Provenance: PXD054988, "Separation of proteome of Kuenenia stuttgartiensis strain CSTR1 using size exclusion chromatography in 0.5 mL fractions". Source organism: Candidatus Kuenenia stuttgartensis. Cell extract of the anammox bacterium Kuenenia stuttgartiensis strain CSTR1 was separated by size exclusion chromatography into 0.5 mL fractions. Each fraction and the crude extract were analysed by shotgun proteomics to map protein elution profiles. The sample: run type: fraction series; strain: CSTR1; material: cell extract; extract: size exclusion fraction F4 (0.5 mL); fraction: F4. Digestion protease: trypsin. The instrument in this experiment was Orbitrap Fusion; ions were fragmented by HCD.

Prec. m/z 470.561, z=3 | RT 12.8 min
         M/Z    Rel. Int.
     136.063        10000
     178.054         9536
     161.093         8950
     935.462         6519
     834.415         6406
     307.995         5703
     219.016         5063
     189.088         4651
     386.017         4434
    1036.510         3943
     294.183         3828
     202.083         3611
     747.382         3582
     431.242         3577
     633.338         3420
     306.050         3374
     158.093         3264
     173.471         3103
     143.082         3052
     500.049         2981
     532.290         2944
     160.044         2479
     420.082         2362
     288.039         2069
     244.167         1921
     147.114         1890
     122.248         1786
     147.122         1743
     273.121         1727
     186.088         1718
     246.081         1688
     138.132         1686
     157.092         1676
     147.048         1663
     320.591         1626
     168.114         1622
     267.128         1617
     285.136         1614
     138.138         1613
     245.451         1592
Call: TSNATTSNTTHFK, probability 99%
PTMs: none; Intensity explained: 38%; Bonds covered: 10 of 12; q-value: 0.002; Species: Kuenenia stuttgartiensis
Peak labels: 161.093 a2; 935.462 y8; 834.415 y7; 189.088 b2; 1036.510 y9; 294.183 y2; 747.382 y6; 431.242 y3; 633.338 y5; 532.290 y4; 147.114 y1; 273.121 internal SNA